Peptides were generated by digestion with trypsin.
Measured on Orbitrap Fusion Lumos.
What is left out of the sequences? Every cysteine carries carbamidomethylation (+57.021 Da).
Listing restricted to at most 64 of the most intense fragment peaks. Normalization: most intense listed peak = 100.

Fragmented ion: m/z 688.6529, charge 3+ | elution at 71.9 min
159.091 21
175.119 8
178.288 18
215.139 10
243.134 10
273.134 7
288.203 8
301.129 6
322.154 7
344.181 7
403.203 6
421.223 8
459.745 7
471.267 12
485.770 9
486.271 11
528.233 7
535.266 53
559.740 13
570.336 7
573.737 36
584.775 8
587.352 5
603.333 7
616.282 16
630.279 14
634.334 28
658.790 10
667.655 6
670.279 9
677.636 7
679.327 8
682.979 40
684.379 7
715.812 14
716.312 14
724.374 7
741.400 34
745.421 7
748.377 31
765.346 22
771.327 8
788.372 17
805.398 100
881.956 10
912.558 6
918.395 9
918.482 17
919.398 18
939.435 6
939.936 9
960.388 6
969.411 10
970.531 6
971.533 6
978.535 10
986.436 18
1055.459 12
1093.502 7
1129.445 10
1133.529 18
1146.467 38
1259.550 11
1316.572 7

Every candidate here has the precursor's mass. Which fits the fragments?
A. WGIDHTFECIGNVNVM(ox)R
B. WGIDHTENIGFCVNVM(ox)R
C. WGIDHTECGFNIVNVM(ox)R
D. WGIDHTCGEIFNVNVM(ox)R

Choice A, WGIDHTFECIGNVNVM(ox)R. Count of matched b and y ions: 20 for A, 8 for B, 8 for C and 11 for D.

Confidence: 99%
Annotation: 805.398 = y7+, 535.266 = y4+, 682.979 = parent-NH3+++, 1146.467 = b9+, 573.737 = b9++, 741.400 = y7-CH4SO+, 748.377 = y6+, 634.334 = y5+, 765.346 = b13++, 159.091 = Imm-W, 986.436 = b8+, 918.482 = y8+, 788.372 = y7-NH3+, 716.312 = b12++ iso1, 715.812 = b12++, 630.279 = b10++, 471.267 = y4-CH4SO+, 1259.550 = b10+, 658.790 = b11++, 939.936 = y16++ iso1, 421.223 = y3+, 175.119 = y1+, 459.745 = y8++, 684.379 = y6-CH4SO+, 322.154 = y2+, 1316.572 = b11+, 570.336 = y5-CH4SO+, 939.435 = y16++, 403.203 = y7++